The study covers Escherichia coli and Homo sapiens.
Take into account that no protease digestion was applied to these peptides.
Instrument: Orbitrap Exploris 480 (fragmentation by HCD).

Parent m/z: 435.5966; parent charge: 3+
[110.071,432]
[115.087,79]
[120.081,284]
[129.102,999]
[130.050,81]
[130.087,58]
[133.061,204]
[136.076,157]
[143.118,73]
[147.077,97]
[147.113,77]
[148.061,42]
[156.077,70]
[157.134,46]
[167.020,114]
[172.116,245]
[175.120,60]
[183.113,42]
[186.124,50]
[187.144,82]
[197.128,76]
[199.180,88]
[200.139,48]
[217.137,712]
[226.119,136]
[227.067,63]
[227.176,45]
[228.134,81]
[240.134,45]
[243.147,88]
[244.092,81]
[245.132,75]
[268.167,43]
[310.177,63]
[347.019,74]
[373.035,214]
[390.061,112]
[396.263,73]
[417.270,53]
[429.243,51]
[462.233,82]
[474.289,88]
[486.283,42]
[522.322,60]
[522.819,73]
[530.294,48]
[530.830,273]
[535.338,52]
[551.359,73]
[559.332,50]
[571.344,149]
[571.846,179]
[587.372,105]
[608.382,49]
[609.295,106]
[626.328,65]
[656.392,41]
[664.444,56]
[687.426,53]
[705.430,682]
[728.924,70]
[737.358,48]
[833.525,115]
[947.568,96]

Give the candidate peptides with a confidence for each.
MILNKPGLKYK (0.99)

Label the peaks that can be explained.
129.102 -> y1-H2O, 130.087 -> y1-NH3, 136.076 -> imm Y, 147.077 -> y2-NH3²⁺, 147.113 -> y1, 217.137 -> a2, 245.132 -> b2, 268.167 -> int(PGL), 310.177 -> y2, 396.263 -> int(KPGL), 417.270 -> y7²⁺, 474.289 -> y8²⁺, 522.322 -> y9-NH3²⁺, 522.819 -> y9-NH3²⁺ M+1, 530.830 -> y9²⁺, 551.359 -> y4, 587.372 -> y10²⁺, 608.382 -> y5, 705.430 -> y6, 833.525 -> y7, 947.568 -> y8

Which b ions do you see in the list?
b2.

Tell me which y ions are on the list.
y1, y2, y4, y5, y6, y7, y8, y9 and y10.